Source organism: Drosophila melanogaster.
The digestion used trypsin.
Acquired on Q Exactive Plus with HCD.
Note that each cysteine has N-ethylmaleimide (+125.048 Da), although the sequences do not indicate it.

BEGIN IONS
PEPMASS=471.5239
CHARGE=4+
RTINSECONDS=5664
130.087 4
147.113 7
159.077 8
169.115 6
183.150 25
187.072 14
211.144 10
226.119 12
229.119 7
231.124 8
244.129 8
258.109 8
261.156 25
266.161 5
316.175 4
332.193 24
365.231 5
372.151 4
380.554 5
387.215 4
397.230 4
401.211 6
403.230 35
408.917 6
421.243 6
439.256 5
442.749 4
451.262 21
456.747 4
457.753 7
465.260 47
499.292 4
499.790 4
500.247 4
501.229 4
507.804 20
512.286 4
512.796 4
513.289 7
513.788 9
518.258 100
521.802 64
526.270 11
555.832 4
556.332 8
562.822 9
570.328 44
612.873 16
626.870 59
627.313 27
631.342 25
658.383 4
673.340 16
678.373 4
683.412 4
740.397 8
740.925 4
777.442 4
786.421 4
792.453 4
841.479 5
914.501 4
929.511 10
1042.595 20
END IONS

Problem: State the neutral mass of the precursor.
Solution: Take the m/z, subtract 1.00728, multiply what remains by 4, and you get 1882.066 Da.

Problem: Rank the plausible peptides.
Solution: KHVLQWHIPIIDAANK
Confidence: near certain, 99%
Other possibilities: none

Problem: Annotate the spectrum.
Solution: 130.087 [y1-NH3], 147.113 [y1], 159.077 [internal DA-CO], 183.150 [internal IP-CO], 187.072 [internal DA], 211.144 [internal IP], 229.119 [internal ID], 244.129 [y2-NH3], 258.109 [internal DAA], 261.156 [y2], 266.161 [b2], 316.175 [y6++], 332.193 [y3], 365.231 [b3], 372.151 [internal DAAN], 380.554 [b9+++], 403.230 [y4], 421.243 [y8++], 439.256 [internal PIID], 456.747 [b7-NH3++], 465.260 [b7++], 500.247 [y5-H2O], 501.229 [y5-NH3], 512.796 [b8-H2O++], 513.289 [b8-NH3++], 518.258 [y5], 521.802 [b8++], 570.328 [b9++], 626.870 [b10++], 631.342 [y6], 683.412 [b11++], 740.925 [b12++], 792.453 [b6], 841.479 [y8], 929.511 [b7], 1042.595 [b8]

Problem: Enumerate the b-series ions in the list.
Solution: b2, b3, b6, b7, b8, b9, b10, b11 and b12.

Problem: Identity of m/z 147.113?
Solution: m/z 147.113, ion y1, the last residue (K), charge 1+.

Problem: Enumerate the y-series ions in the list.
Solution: y1, y2, y3, y4, y5, y6 and y8.

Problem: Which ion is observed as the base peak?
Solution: m/z 518.258 corresponds to y5, i.e. the last 5 residues (DAANK), charge 1+.